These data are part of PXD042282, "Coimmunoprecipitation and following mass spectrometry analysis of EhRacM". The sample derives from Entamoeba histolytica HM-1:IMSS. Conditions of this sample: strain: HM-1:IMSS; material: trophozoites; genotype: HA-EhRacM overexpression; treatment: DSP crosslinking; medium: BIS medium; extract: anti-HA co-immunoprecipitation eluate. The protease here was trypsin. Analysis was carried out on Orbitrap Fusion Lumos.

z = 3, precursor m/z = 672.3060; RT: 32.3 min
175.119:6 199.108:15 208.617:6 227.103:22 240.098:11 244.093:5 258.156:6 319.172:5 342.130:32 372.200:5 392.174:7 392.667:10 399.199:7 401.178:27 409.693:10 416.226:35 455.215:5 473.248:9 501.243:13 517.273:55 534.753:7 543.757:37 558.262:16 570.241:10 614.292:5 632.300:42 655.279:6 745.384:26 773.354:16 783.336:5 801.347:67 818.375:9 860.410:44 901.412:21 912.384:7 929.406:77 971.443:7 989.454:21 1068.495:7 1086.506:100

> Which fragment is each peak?
175.12 = y1 +R, 319.17 = y3 +GS, 416.23 = y4 +P, 208.62 = y4^2, 517.27 = y5 +T, 632.30 = y6 +D, 745.38 = y7 +L, 860.41 = y8 +D, 989.45 = y9 +E, 1086.51 = y10 +P, 543.76 = y10^2, 258.16 = b2 +TR, 372.20 = b3 +N, 501.24 = b4 +E, 558.26 = b5 +G, 801.35 = b7 +NE, 401.18 = b7^2, 929.41 = b8 +Q, 399.20 = y4-17, 614.29 = y6-18, 971.44 = y9-18, 1068.50 = y10-18, 534.75 = y10-18^2, 655.28 = b6-17, 783.34 = b7-18, 392.17 = b7-18^2, 392.67 = b7-17^2, 912.38 = b8-17, 473.25 = a4, 773.35 = a7, 901.41 = a8, 199.11 = internal TP, 227.10 = internal PE, 244.09 = internal NE, 342.13 = internal PED, 455.22 = internal PEDL, 570.24 = internal PEDLD

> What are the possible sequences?
TRNEGNEQPEDLDTPGSR, probability 0.99

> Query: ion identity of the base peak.
You are looking at y10 at m/z 1086.506, which corresponds to the last 10 residues (PEDLDTPGSR), charge 1+.